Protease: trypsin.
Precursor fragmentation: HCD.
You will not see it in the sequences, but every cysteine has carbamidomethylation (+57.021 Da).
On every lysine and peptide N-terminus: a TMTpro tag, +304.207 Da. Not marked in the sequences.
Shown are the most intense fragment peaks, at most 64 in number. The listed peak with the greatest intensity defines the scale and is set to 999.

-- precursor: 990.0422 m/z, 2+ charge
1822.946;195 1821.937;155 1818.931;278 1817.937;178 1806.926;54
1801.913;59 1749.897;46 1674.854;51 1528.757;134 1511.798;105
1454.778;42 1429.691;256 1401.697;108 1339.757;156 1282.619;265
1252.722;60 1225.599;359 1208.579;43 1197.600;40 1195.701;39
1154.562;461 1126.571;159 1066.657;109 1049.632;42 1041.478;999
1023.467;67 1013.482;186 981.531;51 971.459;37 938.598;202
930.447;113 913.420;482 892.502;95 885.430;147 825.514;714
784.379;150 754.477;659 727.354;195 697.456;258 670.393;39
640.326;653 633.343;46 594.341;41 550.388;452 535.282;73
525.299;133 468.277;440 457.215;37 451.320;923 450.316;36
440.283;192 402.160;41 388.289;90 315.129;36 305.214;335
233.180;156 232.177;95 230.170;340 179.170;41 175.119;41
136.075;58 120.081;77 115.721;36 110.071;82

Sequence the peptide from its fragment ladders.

Converting the precursor at m/z 990.0422 (2+) to neutral mass gives 1978.070 Da.

With water plus a proton (19.018) as the starting point, the y ladder from the C-terminus reads:
y1 451.320: +432.302 = K(+304.21)
y2 550.388: +99.068 = V
y3 697.456: +147.068 = F
y4 754.477: +57.021 = G
y5 825.514: +71.037 = A
y6 938.598: +113.084 = L/I
y7 1066.657: +128.059 = Q
y8 1195.701: +129.044 = E
y9 1252.722: +57.021 = G
y10 1339.757: +87.035 = S
y11 1454.778: +115.021 = D
y12 1511.798: +57.020 = G
Step from the final y ion to the whole peptide (MH+): 467.28 = Y with the terminal +304.21

b ions read from the N-terminal end; the starting point is a proton (1.007):
b1 468.277: +467.270 = Y with the terminal +304.21
b2 525.299: +57.022 = G
b3 640.326: +115.027 = D
b4 727.354: +87.028 = S
b5 784.379: +57.025 = G
b6 913.420: +129.041 = E
b7 1041.478: +128.058 = Q
b8 1154.562: +113.084 = L/I
b9 1225.599: +71.037 = A
b10 1282.619: +57.020 = G
b11 1429.691: +147.072 = F
b12 1528.757: +99.066 = V
The whole peptide (MH+ - H2O) lies 432.31 above the last b ion, matching K(+304.21)

The peptide assignment is YGDSGEQIAGFVK, for which the calculated mass is 1978.066 Da. The masses do not tell L from I, so that choice is not read from the ladders.

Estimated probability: 99%
Assignments:
| m/z | ion |
|---|---|
| 120.081 | immonium F |
| 136.075 | immonium Y |
| 305.214 | intact tag |
| 315.129 | int(GEQ) |
| 402.160 | int(SGEQ) |
| 440.283 | a1 |
| 451.320 | y1 |
| 468.277 | b1 |
| 525.299 | b2 |
| 550.388 | y2 |
| 640.326 | b3 |
| 697.456 | y3 |
| 727.354 | b4 |
| 754.477 | y4 |
| 784.379 | b5 |
| 825.514 | y5 |
| 885.430 | a6 |
| 913.420 | b6 |
| 938.598 | y6 |
| 981.531 | precursor-NH3++ |
| 1013.482 | a7 |
| 1023.467 | b7-H2O |
| 1041.478 | b7 |
| 1049.632 | y7-NH3 |
| 1066.657 | y7 |
| 1126.571 | a8 |
| 1154.562 | b8 |
| 1195.701 | y8 |
| 1197.600 | a9 |
| 1208.579 | b9-NH3 |
| 1225.599 | b9 |
| 1252.722 | y9 |
| 1282.619 | b10 |
| 1339.757 | y10 |
| 1401.697 | a11 |
| 1429.691 | b11 |
| 1454.778 | y11 |
| 1511.798 | y12 |
| 1528.757 | b12 |